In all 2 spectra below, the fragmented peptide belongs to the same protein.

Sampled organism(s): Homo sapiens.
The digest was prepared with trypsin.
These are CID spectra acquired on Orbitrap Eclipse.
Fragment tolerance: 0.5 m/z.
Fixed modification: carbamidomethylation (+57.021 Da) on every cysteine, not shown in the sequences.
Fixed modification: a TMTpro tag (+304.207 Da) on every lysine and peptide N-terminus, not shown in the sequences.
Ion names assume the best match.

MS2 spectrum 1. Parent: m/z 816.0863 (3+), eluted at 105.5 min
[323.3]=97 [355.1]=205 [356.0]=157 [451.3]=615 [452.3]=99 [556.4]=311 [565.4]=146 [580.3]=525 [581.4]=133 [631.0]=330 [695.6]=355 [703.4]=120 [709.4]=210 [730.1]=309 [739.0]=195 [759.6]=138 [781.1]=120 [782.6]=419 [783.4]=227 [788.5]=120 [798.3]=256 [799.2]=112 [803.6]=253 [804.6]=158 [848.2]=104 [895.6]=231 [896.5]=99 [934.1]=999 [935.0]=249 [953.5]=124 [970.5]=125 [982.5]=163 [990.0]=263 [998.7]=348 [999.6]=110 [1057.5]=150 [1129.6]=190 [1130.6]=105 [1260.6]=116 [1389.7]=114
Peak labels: 451.3 y1; 580.3 y2; 709.4 y3; 355.1 y3²⁺; 970.5 y5; 1057.5 y6; 990.0 y14²⁺; 895.6 b5; 982.5 b6; 1129.6 b7; 565.4 b7²⁺; 1260.6 b8; 631.0 b8²⁺; 1389.7 b9; 695.6 b9²⁺; 739.0 b10²⁺; 934.1 b13²⁺; 998.7 b14²⁺; 953.5 y5-NH3; 556.4 b7-H2O²⁺; 730.1 b10-H2O²⁺; 803.6 b11-H2O²⁺; 452.3 y1 M+1; 581.4 y2 M+1; 896.5 b5 M+1; 1130.6 b7 M+1
Possible sequences:
1. YNSLLSFMESFNEEK: 99%

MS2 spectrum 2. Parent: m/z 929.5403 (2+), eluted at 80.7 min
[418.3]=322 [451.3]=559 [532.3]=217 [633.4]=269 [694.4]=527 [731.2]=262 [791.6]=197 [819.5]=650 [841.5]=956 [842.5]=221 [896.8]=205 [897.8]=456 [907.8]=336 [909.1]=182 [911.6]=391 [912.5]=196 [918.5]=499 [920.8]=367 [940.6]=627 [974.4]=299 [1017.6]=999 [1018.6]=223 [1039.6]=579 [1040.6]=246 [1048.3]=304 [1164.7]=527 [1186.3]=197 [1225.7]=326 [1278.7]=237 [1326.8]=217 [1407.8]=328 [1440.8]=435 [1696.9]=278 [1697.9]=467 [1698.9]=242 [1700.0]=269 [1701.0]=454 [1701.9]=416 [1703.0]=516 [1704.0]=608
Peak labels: 451.3 y1; 694.4 y3; 841.5 y4; 940.6 y5; 1039.6 y6; 1225.7 y7; 1326.8 y8; 1440.8 y9; 418.3 b1; 532.3 b2; 633.4 b3; 819.5 b4; 918.5 b5; 1017.6 b6; 1164.7 b7; 1278.7 b8; 1407.8 b9; 791.6 a4; 920.8 prec-H2O²⁺; 842.5 y4 M+1; 1018.6 b6 M+1; 1040.6 y6 M+1
Possible sequences:
1. LNTWVVFNEK: 99%

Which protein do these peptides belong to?
Nesprin-2 (SYNE2, Q8WXH0).